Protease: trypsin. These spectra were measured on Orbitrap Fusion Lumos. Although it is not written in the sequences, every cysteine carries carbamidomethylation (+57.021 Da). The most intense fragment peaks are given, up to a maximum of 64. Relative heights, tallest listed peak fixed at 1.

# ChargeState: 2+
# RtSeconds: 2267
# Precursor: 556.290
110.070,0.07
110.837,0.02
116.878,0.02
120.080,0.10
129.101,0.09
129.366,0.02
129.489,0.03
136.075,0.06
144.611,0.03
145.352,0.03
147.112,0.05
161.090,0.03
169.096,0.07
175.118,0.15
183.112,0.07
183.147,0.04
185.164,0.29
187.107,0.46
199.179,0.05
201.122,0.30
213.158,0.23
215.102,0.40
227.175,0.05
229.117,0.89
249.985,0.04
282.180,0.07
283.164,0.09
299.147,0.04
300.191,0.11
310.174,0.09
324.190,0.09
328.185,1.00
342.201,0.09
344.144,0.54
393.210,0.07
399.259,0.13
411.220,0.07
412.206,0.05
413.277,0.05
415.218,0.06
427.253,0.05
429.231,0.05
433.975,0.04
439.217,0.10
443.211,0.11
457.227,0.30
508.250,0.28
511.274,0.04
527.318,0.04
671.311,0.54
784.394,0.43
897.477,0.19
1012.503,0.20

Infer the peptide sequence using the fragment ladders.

With m/z 556.290 and charge 2+, the precursor has a neutral mass of 1110.565 Da.

y ladder from the C-terminus, baseline water + proton = 19.018:
y1 175.118: +156.100 = R
y? 508.250: +333.132 = a gap (could be F + W, or M(+15.99) + W, in either order)
y? 671.311: +163.061 = Y
y? 784.394: +113.083 = L/I
y? 897.477: +113.083 = L/I
y? 1012.503: +115.026 = D
Beyond the last y ion, up to the whole peptide (MH+): 99.07 = V

The b series is read from the N-terminus and starts from a proton (1.007):
b2 215.102: +214.095 = a gap (could be D + V, in either order)
b3 328.185: +113.083 = L/I

What the steps support is VDLLY<333.132>R; they leave the rest open. Each L may be isoleucine.

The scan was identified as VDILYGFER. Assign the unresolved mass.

333.132 = GFE (calculated 333.132)
Total: 1110.571 Da calculated, 1110.565 Da from the precursor.

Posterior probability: 99%
Peak assignments: y1 +R = 175.118; y4 +GFE = 508.250; y5 +Y = 671.311; y6 +L = 784.394; y7 +I = 897.477; y8 +D = 1012.503; b2 +VD = 215.102; b3 +I = 328.185; b3-H2O = 310.174; a2 = 187.107; a3 = 300.191; internal IL-CO = 199.179; internal DI-CO = 201.122; internal IL = 227.175; internal DI = 229.117; internal DIL = 342.201; imm. F = 120.080; imm. Y = 136.075